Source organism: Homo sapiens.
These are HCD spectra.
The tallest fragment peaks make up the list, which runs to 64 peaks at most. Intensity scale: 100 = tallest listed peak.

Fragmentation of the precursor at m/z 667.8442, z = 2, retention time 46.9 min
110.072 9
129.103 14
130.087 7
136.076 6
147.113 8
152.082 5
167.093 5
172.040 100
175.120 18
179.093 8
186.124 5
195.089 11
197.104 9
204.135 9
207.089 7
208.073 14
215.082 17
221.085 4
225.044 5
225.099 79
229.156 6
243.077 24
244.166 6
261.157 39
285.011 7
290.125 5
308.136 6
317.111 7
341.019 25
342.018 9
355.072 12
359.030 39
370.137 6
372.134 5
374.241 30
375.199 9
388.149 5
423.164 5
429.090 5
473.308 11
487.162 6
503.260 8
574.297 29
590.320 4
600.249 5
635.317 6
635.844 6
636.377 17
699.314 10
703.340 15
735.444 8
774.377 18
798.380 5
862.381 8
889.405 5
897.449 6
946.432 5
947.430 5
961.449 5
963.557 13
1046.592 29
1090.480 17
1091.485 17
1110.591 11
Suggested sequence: SHM[+15.9949]DLVYVIGGK (almost certain, 99%)
Chemical formula: C59H95N15O18S; Precursor mass error: +2.9 ppm; Intensity explained: 45%; From protein: Kelch-like protein 40 (KLHL40, Q2TBA0); Position in protein: 459-470; Species: Homo sapiens
Labelled peaks:
* 110.072 = immonium H
* 129.103 = y1-H2O
* 130.087 = y1-NH3
* 136.076 = immonium Y
* 147.113 = y1
* 186.124 = y2-H2O
* 197.104 = a2
* 204.135 = y2
* 207.089 = b2-H2O
* 225.099 = b2
* 261.157 = y3
* 308.136 = b3-CH4SO
* 372.134 = b3
* 374.241 = y4
* 423.164 = b4-CH4SO
* 473.308 = y5
* 487.162 = b4
* 600.249 = b5
* 635.317 = b6-CH4SO
* 635.844 = precursor-CH4SO++
* 636.377 = y6
* 699.314 = b6
* 735.444 = y7
* 798.380 = b7-CH4SO
* 862.381 = b7
* 897.449 = b8-CH4SO
* 961.449 = b8
* 963.557 = y9
* 1046.592 = y10-CH4SO
* 1110.591 = y10